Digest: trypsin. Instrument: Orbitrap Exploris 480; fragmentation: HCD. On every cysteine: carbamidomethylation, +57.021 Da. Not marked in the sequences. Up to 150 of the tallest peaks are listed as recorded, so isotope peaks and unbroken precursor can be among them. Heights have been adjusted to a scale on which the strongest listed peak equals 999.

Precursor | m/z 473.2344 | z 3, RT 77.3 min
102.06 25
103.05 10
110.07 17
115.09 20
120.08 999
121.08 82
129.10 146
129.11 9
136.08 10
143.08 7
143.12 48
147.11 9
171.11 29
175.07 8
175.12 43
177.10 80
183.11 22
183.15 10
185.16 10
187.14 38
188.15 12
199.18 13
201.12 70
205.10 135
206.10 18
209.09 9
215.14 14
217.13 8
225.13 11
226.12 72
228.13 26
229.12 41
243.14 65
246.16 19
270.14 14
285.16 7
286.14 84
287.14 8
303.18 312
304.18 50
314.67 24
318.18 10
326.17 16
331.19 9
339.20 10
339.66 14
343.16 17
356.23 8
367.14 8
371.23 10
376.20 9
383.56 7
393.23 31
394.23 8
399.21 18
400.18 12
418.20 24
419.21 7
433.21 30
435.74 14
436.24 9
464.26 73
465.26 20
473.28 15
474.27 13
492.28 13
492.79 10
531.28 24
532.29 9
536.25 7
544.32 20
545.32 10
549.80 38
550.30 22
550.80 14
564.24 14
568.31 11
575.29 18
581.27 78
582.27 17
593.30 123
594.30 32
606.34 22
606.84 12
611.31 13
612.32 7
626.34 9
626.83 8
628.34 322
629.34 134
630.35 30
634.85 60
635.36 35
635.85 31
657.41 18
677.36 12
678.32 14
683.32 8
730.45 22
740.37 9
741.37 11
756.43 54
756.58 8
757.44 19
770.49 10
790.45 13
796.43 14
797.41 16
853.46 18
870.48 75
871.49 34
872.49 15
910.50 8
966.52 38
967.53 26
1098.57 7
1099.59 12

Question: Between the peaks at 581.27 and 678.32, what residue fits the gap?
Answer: A gap of 97.05 fits proline (P), residue mass 97.05.

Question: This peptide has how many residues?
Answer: 12 residues long.

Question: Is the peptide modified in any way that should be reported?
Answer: No, nothing to report.

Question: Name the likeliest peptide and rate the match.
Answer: LTHDNPFEAFAR
Chance of being right: 99%
Close rivals: nothing close

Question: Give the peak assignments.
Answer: 102.06: immonium E, 110.07: immonium H, 120.08: immonium F, 121.08: immonium F isotope, 129.11: immonium R, 175.12: y1+, 187.14: a2+, 188.15: a2+ isotope, 215.14: b2+, 246.16: y2+, 339.66: b6++, 376.20: y3-NH3+, 393.23: y3+, 394.23: y3+ isotope, 419.21: y7++, 464.26: y4+, 465.26: y4+ isotope, 564.24: b5-NH3+, 575.29: y5-H2O+, 581.27: b5+, 582.27: b5+ isotope, 593.30: y5+, 594.30: y5+ isotope, 678.32: b6+, 740.37: y6+
Probable co-eluting peptide: FGLDINKPLDQR/3 at m/z 472.59, with 205.10: b2+, 303.18: y2+, 318.18: b3+, 418.20: y3+, 433.21: b4+, 531.28: y4+, 628.34: y5+, 756.43: y6+, 870.48: y7+